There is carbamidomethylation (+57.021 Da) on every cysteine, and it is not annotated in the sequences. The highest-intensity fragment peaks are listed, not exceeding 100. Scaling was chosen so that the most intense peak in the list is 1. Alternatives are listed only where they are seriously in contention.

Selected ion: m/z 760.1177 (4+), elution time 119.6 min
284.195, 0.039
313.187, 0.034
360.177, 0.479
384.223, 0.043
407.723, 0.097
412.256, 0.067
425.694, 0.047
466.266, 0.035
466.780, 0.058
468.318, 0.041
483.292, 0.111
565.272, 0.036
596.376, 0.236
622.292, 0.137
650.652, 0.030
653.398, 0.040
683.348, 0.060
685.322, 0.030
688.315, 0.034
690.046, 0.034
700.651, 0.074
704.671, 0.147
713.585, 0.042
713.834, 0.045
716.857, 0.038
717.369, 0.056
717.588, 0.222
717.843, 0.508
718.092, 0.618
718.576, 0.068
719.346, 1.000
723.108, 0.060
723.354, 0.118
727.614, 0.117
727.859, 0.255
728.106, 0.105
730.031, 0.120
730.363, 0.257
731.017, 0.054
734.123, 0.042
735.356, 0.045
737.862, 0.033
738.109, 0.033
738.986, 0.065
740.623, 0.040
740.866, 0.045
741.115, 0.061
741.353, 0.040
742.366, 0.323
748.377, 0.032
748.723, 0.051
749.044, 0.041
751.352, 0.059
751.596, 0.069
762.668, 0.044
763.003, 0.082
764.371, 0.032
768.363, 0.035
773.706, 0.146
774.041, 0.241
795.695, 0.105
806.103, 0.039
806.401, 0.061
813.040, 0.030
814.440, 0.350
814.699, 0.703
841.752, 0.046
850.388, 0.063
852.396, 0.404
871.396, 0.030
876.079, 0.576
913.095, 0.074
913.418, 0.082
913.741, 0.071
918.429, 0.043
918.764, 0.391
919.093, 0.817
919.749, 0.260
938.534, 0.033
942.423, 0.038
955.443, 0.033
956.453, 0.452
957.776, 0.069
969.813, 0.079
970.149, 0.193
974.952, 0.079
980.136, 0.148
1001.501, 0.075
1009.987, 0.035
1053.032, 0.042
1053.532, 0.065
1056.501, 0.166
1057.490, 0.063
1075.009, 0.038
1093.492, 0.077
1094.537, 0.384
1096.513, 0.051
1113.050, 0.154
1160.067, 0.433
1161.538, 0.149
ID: VALQALGVADGGERCPHNVGWMPGFNER
P(correct): 99%
Modified residues: only the fixed ones | Source protein: Phosphatidylinositol 3-kinase regulatory subunit beta (Pik3r2, O08908) | Protein positions: 36-63 | Order taken from the database: G11-V19, F25-R28
Fragment annotation: 719.346 (y6); 919.093 (y25^3 isotope); 814.699 (y22^3); 718.092 (y26^4 2nd isotope); 876.079 (y24^3); 717.843 (y26^4 isotope); 360.177 (y6^2); 956.453 (y26^3); 1160.067 (b22^2); 852.396 (y23^3); 918.764 (y25^3); 1094.537 (b21^2); 730.363 (b21^3 isotope); 774.041 (b22^3 isotope); 596.376 (b6); 717.588 (y26^4); 980.136 (y27^3); 773.706 (b22^3); 622.292 (y5); 730.031 (b21^3); 483.292 (b5); 795.695 (y21^3); 763.003 (y20^3 isotope); 1093.492 (y9); 1001.501 (b20^2); 700.651 (y18^3); 412.256 (b4); 738.986 (y19^3); 850.388 (y7); 425.694 (y7^2); 735.356 (y27^4); 740.866 (b15-NH3^2); 762.668 (y20^3); 384.223 (int(ALQA)); 653.398 (b7); 284.195 (b3); 565.272 (y4); 466.266 (b5-NH3); 313.187 (int(ALQ)); 938.534 (b10)

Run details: Taxonomy: Mus musculus. Sample conditions: run type: fraction series; strain: C57BL/6; material: hippocampus; extract: synaptosome fraction; treatment: DSSO cross-linking; fraction: SCX fraction 17. Digestion of the proteins employed trypsin. Precursors were fragmented using CID; instrument: LTQ Orbitrap Elite.